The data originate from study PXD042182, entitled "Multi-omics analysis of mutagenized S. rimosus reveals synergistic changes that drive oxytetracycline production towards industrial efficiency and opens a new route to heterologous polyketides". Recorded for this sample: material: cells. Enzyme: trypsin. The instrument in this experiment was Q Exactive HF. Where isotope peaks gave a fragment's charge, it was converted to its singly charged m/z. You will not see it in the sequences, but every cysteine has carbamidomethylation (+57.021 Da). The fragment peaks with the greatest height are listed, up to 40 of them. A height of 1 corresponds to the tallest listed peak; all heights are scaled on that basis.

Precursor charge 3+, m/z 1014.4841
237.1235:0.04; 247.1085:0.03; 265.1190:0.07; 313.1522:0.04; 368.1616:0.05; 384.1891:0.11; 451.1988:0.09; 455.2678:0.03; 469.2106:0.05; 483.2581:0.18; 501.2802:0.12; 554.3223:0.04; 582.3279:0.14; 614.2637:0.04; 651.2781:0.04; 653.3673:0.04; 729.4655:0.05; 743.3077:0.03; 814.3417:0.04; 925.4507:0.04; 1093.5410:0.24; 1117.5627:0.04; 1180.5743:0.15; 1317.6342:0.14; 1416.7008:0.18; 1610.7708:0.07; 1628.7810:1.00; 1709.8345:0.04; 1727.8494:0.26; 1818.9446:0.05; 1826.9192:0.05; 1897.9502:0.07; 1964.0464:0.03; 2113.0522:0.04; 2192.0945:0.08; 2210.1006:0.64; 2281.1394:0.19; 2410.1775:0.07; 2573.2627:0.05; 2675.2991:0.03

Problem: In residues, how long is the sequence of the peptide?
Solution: The peptide is 30 residues long.

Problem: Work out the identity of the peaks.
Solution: y5 at 501.2802, y9 at 925.4507, y11 at 1093.5410, y12 at 1180.5743, y13 at 1317.6342, y14 at 1416.7008, y16 at 1628.7810, y17 at 1727.8494, y18 at 1826.9192, y19 at 1897.9502, y22 at 2113.0522, y23 at 2210.1006, y24 at 2281.1394, y25 at 2410.1775, y26 at 2573.2627, b3 at 368.1616, b4 at 469.2106, y16-H2O at 1610.7708, y17-H2O at 1709.8345, y23-H2O at 2192.0945, b4-H2O at 451.1988, b5-H2O at 614.2637, b6-H2O at 743.3077, b7-H2O at 814.3417, YT-CO internal at 237.1235, YT-H2O internal at 247.1085, YT internal at 265.1190, APGS internal at 313.1522, PGSAA internal at 384.1891, PGSAAV internal at 483.2581

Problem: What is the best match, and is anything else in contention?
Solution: GFYTYEAPGSAAVVPDVHSPAGTHEPTAGR
Estimated probability: 0.99

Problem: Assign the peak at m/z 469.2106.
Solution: It is b4 at m/z 469.2106: the first 4 residues (GFYT), charge 1+.

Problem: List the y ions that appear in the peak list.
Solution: y5, y9, y11, y12, y13, y14, y16, y17, y18, y19, y22, y23, y24, y25 and y26.

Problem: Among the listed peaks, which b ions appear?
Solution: b3 and b4.